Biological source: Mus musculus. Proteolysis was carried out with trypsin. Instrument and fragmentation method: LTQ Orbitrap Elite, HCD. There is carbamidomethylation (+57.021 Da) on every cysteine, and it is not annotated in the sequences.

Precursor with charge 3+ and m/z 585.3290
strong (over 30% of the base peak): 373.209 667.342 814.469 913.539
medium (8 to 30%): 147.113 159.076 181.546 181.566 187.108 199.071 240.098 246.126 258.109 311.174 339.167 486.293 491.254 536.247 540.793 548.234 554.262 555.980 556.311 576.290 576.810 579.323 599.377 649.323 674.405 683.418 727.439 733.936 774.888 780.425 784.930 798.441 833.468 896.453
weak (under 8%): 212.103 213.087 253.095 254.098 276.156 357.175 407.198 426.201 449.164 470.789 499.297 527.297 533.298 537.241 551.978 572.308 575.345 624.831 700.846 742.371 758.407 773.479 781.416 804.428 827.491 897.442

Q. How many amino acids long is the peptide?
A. Residues: 16.

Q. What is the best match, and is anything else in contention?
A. TGETVKVEHVVSVLEK
Estimated confidence: confident

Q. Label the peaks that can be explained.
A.
m/z 147.113: y1
m/z 159.076: b2
m/z 276.156: y2
m/z 491.254: b9^2+
m/z 540.793: b10^2+
m/z 575.345: y5
m/z 579.323: prec-H2O^3+
m/z 624.831: b12-H2O^2+
m/z 674.405: y6
m/z 683.418: y12^2+
m/z 733.936: y13^2+
m/z 773.479: y7
m/z 798.441: y14^2+
m/z 804.428: b15^2+
Apparently also in the isolation window: EQVSQLLPEK, charge 2, m/z 585.82; its peaks: b2 258.109, b3 357.175, y3 373.209, y4 486.293, y5 599.377, y6 727.439, y7 814.469, y8 913.539